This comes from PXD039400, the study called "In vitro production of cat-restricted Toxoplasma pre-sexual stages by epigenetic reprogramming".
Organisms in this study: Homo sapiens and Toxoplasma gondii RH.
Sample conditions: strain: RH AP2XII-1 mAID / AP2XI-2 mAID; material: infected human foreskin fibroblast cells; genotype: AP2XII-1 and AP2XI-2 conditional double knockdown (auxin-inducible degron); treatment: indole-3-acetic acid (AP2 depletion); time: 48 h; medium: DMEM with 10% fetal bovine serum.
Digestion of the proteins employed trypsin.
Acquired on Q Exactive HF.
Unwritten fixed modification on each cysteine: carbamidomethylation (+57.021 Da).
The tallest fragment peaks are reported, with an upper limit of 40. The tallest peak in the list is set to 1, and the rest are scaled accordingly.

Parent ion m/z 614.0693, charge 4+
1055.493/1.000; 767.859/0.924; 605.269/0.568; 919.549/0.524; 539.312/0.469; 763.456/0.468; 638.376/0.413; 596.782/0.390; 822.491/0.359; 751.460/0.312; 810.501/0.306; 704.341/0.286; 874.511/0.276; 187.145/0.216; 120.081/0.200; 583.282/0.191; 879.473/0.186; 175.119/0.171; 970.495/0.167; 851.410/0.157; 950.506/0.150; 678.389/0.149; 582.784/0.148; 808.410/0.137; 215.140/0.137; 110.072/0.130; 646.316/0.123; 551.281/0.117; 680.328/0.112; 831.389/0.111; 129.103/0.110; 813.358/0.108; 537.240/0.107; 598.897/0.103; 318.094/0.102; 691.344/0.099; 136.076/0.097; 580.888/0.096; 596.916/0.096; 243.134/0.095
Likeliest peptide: RFGEDVFFGHVQDPALVNHLR
Match confidence: very high, 99%
Mods: none
Theoretical neutral mass: 2452.2400 Da
Explained intensity: 61%
Bond coverage: 12 of 20
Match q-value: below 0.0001
Source protein: protein disulfide-isomerase (BN1205_064730, B9PM19)
Protein positions: 240-260
Order not fixed by the main ion series: R1-D5, F8-G9, Q12-D13, N18-L20
Peak identities:
y1 +R: 175.119
y4 +NHL: 539.312
y5 +V: 638.376
y6 +L: 751.460
y7 +A: 822.491
y8 +P: 919.549
b5: 605.269
b6 +V: 704.341
b7 +F: 851.410
b9 +FG: 1055.493
b10^2 +H: 596.782
b11^2 +V: 646.316
b13^2 +QD: 767.859
imm H: 110.072
imm F: 120.081